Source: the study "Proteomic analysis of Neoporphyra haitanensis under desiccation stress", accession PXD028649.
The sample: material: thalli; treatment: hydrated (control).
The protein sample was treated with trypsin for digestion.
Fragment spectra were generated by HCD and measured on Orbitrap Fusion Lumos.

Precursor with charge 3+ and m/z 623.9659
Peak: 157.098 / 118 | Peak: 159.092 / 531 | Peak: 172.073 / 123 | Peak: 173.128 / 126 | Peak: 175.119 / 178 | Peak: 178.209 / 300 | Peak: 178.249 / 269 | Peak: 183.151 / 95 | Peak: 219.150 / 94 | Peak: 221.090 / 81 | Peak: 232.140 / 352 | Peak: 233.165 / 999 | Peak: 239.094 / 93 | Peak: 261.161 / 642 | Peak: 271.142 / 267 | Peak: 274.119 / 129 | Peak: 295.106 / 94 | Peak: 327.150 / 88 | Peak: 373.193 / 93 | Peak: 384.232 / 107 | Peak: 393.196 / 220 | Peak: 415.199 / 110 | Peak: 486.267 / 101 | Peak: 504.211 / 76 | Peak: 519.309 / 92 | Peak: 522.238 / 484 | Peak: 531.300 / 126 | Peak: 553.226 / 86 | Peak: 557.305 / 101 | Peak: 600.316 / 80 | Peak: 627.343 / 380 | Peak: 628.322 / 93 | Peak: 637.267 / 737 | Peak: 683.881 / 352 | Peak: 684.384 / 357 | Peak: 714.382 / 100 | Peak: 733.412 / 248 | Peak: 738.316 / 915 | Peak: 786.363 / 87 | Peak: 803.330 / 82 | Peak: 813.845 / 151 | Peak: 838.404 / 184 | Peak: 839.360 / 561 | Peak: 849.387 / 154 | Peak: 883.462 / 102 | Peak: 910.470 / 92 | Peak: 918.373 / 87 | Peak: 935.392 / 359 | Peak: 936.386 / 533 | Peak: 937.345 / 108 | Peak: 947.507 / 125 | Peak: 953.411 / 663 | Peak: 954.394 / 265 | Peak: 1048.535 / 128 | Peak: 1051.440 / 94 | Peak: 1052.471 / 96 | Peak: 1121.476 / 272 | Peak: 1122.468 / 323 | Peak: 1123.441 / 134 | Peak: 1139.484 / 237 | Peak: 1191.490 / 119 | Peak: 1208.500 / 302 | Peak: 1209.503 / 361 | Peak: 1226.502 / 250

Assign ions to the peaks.
175.12 is y1+ +R | 393.20 is y3+ +SM | 522.24 is y4+ +E | 637.27 is y5+ +D | 738.32 is y6+ +T | 839.36 is y7+ +T | 953.41 is y8+ +N | 1139.48 is y9+ +W | 1226.50 is y10+ +S | 261.16 is b2+ +LF | 531.30 is b5+ +VGN | 935.39 is y8-H2O+ | 936.39 is y8-NH3+ | 1121.48 is y9-H2O+ | 1122.47 is y9-NH3+ | 1208.50 is y10-H2O+ | 1209.50 is y10-NH3+ | 627.34 is b6-NH3+ | 714.38 is b7-NH3+ | 233.17 is a2+ | 157.10 is VG internal | 172.07 is GN internal | 271.14 is VGN internal | 274.12 is SW internal | 159.09 is immonium W

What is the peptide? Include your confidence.
LFVGNLSWNTTDESMR
How sure: firm
Other candidates: none close

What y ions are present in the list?
y1, y3, y4, y5, y6, y7, y8, y9 and y10.

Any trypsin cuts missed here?
Zero missed sites.

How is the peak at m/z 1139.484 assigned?
m/z 1139.484 = y9+; the last 9 residues (WNTTDESMR), charge 1+.